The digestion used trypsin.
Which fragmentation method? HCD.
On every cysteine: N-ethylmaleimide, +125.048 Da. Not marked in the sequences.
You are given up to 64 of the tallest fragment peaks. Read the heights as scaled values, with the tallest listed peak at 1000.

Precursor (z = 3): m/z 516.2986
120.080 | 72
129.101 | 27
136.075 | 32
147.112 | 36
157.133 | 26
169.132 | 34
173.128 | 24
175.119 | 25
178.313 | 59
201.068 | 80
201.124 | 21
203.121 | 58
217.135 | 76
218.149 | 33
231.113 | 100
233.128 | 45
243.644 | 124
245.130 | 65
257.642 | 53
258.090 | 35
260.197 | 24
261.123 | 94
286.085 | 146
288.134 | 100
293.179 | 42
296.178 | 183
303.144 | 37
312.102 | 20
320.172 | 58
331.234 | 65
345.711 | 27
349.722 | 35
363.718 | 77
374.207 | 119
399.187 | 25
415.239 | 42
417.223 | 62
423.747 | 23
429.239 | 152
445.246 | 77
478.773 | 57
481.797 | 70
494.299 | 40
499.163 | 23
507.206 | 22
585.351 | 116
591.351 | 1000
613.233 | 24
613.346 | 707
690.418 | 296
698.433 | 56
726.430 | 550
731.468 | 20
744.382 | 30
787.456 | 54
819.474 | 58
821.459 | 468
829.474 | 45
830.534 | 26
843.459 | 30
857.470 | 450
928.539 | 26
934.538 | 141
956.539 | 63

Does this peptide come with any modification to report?
No, none.

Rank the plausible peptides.
  YRPPVIMVPYLAK (prob. 0.99)

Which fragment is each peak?
129.101: y1-H2O; 136.075: immonium Y; 147.112: y1; 201.124: y2-NH3; 217.135: internal IM-CO; 218.149: y2; 233.128: internal PY-CO; 245.130: internal IM; 257.642: b4 2+; 261.123: internal PY; 296.178: y5 2+; 303.144: b2-NH3; 320.172: b2; 331.234: y3; 345.711: y6 2+; 363.718: b6 2+; 374.207: internal PYL; 417.223: b3; 429.239: b7 2+; 445.246: internal PYLA; 478.773: b8 2+; 494.299: y4; 585.351: a5; 591.351: y5; 613.346: b5; 690.418: y6; 698.433: a6; 726.430: b6; 821.459: y7; 829.474: a7; 857.470: b7; 928.539: a8; 934.538: y8; 956.539: b8